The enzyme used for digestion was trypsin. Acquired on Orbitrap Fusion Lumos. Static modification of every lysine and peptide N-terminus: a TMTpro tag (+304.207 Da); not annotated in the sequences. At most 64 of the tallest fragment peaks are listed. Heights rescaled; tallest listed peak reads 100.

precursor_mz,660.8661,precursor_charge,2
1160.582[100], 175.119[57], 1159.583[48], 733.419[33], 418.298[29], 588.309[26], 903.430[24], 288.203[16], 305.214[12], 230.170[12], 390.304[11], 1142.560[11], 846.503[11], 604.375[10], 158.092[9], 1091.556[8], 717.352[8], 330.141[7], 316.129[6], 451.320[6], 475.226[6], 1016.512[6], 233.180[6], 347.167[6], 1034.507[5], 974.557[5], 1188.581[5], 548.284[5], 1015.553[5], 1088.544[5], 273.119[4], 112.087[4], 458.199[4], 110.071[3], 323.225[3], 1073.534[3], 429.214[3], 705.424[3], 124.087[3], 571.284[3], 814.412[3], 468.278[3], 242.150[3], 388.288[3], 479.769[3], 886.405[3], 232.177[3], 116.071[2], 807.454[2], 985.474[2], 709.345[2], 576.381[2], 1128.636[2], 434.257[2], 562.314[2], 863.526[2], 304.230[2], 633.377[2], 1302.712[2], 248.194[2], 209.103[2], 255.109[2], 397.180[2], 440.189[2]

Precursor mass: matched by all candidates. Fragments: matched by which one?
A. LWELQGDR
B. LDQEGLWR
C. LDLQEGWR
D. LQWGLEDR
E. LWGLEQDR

A fits best. Matched fragment ions of the b and y series: 11 for A, 3 for B, 3 for C, 3 for D and 5 for E.

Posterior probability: 0.99
Fragment ions: y1 at 175.12 | y3 at 347.17 | y4 at 475.23 | y5 at 588.31 | y6 at 717.35 | y7 at 903.43 | b1 at 418.30 | b2 at 604.38 | b3 at 733.42 | b4 at 846.50 | b5 at 974.56 | y1-NH3 at 158.09 | y2-NH3 at 273.12 | y3-NH3 at 330.14 | y4-NH3 at 458.20 | y5-NH3 at 571.28 | y7-NH3 at 886.41 | a1 at 390.30 | a2 at 576.38 | a3 at 705.42 | int. LQ at 242.15 | int. WE at 316.13 | int. WEL at 429.21 | imm. R-NH3 at 112.09 | intact tag at 305.21